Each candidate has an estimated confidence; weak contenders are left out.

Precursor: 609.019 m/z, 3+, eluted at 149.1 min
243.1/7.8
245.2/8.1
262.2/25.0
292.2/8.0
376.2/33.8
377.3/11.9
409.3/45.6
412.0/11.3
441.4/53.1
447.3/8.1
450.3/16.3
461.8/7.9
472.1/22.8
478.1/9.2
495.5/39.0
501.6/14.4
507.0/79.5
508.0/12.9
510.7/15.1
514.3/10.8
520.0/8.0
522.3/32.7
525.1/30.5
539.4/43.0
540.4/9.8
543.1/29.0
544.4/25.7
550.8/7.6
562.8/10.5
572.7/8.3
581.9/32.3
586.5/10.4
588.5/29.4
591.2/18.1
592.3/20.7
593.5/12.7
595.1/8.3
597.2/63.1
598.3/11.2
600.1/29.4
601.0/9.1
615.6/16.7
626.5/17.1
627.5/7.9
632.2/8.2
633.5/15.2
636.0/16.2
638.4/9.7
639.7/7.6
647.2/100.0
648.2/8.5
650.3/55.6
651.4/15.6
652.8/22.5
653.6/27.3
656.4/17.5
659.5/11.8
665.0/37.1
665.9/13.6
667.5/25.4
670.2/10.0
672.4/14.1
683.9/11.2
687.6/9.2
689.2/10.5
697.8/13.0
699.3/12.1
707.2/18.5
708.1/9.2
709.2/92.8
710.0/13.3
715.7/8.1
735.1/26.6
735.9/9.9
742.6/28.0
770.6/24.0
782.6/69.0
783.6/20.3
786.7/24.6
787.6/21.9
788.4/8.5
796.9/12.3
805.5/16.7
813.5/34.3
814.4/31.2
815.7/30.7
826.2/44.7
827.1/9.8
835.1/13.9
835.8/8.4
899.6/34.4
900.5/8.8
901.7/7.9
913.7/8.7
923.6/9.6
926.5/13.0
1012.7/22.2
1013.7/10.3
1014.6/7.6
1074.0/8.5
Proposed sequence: [+229.1629]-IQDLSLLYQLFSR (0.90)
Modified residues: a TMT 6/10/11-plex tag on the N-terminus
Formula: C82[13C]4H138N19[15N]O23
Calculated monoisotopic mass: 1824.0348 Da
Share of listed intensity explained: 32%
Bond coverage: 7 of 12
Protein match: Cullin-4B (CUL4B, Q13620)
Position in protein: 470-482
Taxon: Homo sapiens
Residues the ladder does not order: I1-L6
Fragment assignments: y2 262.2, y3 409.3, b6-H2O++ 441.4, b6++ 450.3, b7++ 507.0, y4 522.3, b8++ 588.5, y5 650.3, y5 isotope 651.4, b10++ 709.2, b11++ 782.6, y6 813.5, b12++ 826.2, b6 899.6, b6 isotope 900.5, y7 926.5, b7 1012.7, b7 isotope 1013.7

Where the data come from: Species sampled: Homo sapiens. The proteins had been digested by trypsin. Measured on Orbitrap Fusion (CID). Low-resolution MS/MS; allow 0.5 m/z on fragment masses.